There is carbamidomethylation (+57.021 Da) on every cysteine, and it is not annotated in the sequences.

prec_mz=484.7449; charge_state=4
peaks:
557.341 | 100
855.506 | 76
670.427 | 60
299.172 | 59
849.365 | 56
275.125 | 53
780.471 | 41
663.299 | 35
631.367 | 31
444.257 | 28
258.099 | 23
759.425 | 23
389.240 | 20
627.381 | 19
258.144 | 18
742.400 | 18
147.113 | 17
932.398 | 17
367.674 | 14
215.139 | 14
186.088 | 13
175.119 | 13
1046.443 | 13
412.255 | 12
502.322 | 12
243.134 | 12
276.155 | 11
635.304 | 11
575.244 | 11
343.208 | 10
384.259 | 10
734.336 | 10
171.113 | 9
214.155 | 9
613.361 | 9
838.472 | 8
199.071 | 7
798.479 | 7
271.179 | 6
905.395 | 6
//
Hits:
  HHPGSFADTNLQEILEK (near certain)
Modifications: none | Molecular formula: C85H130N24O28 | Monoisotopic mass: 1934.9486 Da | Mass error: +1.0 ppm | Share of listed intensity explained: 41% | Backbone bonds with an ion: 10 of 16 | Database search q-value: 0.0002 | Organism: Verticillium dahliae | Precursor neutral mass: 1934.950 Da | Order taken from the database: P3-F6, T9-L11
Peak identities:
  147.113 y1
  276.155 y2
  389.240 y3
  502.322 y4
  631.367 y5
  759.425 y6
  275.125 b2
  663.299 b6
  734.336 b7
  367.674 b7^2
  849.365 b8
  258.144 y2-H2O
  613.361 y5-H2O
  742.400 y6-NH3
  932.398 b9-H2O
  1046.443 b10-H2O
  635.304 a6
  575.244 internal PGSFAD

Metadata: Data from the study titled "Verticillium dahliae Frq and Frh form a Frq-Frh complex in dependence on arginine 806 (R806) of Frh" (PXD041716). The sample material stems from Verticillium dahliae JR2. Recorded for this sample: strain: JR2; material: mycelium; medium: simulated xylem medium; time: 2 days; extract: GFP pull-down eluate. Enzyme used for proteolysis: trypsin. Mass spectrometer: Q Exactive HF. Fragments with a clear isotope pattern were recalculated as singly charged ions.